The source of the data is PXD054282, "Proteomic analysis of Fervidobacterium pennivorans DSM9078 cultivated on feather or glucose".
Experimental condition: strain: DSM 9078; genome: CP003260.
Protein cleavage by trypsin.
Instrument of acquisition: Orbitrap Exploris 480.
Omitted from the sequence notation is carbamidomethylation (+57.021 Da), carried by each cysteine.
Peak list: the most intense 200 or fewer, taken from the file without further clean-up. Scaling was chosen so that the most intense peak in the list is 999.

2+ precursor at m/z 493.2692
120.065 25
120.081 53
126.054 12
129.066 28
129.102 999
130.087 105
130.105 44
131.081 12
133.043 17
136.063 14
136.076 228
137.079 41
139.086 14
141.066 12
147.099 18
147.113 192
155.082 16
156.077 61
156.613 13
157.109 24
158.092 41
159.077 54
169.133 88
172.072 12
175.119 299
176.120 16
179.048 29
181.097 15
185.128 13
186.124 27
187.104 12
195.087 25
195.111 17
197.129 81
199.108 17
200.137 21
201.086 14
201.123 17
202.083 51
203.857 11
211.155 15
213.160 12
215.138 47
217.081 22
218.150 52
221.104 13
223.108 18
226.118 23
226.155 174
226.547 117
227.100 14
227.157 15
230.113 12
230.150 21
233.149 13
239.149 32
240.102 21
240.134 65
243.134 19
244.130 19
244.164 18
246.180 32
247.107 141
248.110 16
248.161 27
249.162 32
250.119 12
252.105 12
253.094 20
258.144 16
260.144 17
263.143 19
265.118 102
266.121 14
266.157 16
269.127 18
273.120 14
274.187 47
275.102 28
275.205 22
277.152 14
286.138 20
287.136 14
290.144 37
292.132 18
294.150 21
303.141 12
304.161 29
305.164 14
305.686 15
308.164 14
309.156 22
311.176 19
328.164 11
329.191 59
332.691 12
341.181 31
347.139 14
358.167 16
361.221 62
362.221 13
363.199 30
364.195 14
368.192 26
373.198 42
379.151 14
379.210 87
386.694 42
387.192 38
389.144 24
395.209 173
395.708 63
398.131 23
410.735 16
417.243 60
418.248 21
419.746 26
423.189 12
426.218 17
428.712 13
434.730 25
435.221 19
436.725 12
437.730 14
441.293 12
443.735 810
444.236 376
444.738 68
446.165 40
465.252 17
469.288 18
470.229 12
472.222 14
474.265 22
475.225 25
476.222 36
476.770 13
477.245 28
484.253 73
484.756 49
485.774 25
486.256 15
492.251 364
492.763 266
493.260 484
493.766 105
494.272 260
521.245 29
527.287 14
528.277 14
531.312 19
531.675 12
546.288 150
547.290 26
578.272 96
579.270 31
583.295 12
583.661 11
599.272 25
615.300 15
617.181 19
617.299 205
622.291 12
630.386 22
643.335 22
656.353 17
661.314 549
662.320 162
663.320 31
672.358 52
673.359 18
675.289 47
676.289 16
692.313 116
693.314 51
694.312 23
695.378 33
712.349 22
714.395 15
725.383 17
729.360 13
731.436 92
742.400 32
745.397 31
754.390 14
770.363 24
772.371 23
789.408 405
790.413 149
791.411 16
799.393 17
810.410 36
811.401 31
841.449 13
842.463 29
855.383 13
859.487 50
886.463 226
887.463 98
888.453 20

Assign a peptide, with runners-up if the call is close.
1) VPKDEIER - 0.99

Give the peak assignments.
157.109 -> y1-H2O, 158.092 -> y1-NH3, 169.133 -> a2, 175.119 -> y1, 176.120 -> y1 13C, 197.129 -> b2, 287.136 -> y2-NH3, 304.161 -> y2, 305.164 -> y2 13C, 341.181 -> internal PKD, 386.694 -> y6-NH3++, 395.209 -> y6++, 395.708 -> y6++ 13C, 417.243 -> y3, 418.248 -> y3 13C, 434.730 -> y7-H2O++, 435.221 -> y7-NH3++, 443.735 -> y7++, 444.236 -> y7++ 13C, 444.738 -> y7++ 13C2, 486.256 -> internal KDEI, 528.277 -> y4-H2O, 546.288 -> y4, 547.290 -> y4 13C, 661.314 -> y5, 662.320 -> y5 13C, 663.320 -> y5 13C2, 712.349 -> internal PKDEIE, 789.408 -> y6, 790.413 -> y6 13C, 791.411 -> y6 13C2, 886.463 -> y7, 887.463 -> y7 13C